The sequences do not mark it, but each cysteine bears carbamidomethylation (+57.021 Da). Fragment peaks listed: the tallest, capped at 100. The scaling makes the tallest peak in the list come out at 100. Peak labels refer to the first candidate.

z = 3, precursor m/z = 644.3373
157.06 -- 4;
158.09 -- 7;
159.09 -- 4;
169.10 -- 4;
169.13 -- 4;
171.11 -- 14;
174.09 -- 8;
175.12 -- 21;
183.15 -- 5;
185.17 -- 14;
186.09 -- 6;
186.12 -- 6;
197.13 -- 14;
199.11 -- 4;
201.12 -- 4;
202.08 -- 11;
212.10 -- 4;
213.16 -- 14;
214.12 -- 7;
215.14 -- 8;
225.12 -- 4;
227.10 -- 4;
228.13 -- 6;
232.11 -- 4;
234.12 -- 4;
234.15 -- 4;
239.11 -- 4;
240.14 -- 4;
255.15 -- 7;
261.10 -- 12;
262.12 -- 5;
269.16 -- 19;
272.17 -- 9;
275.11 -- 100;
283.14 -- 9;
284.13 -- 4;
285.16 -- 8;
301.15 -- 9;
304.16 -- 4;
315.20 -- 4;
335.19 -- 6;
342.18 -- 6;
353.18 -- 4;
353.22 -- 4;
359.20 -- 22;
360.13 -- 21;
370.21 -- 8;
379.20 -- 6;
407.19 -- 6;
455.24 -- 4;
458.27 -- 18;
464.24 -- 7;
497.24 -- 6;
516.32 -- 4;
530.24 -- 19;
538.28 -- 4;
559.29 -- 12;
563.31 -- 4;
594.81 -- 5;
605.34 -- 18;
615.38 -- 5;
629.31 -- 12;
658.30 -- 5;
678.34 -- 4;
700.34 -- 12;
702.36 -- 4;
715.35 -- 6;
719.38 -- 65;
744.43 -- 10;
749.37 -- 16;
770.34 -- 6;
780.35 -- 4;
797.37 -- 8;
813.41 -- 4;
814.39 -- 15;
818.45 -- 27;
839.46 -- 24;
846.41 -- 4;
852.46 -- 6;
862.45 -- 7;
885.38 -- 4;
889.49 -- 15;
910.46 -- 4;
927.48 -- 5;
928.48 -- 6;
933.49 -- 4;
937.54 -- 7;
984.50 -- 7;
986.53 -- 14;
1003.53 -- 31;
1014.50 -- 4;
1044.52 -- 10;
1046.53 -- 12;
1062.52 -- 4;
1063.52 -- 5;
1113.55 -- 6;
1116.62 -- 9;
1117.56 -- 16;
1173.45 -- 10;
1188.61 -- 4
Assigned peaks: 175.12 (y1 +R) | 272.17 (y2 +P) | 359.20 (y3 +S) | 458.27 (y4 +V) | 605.34 (y5 +F) | 719.38 (y6 +N) | 818.45 (y7 +V) | 889.49 (y8 +A) | 1003.53 (y9 +N) | 1116.62 (y10 +I) | 202.08 (b2 +NS) | 301.15 (b3 +V) | 928.48 (b10) | 1113.55 (b12 +NA) | 158.09 (y1-NH3) | 255.15 (y2-NH3) | 342.18 (y3-NH3) | 702.36 (y6-NH3) | 283.14 (b3-H2O) | 284.13 (b3-NH3) | 497.24 (b6-NH3) | 797.37 (b9-H2O) | 910.46 (b10-H2O) | 174.09 (a2) | 214.12 (int VGG) | 228.13 (int GVA) | 285.16 (int NAV)
Suggested sequence: NSVGGVATEINAVNFVSPR - 0.99
Modifications: none; Formula: C83H135N25O28; Monoisotopic mass: 1929.9908 Da; Bond coverage: 12 of 18; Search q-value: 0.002; Peptide ends: one end was not made by the enzyme; Residues the ladder does not order: N1-S2, G4-E9

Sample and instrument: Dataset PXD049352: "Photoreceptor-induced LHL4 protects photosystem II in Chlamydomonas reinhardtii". The material is from Chlamydomonas reinhardtii. Enzyme: trypsin. Note that the instrument was Orbitrap Exploris 480.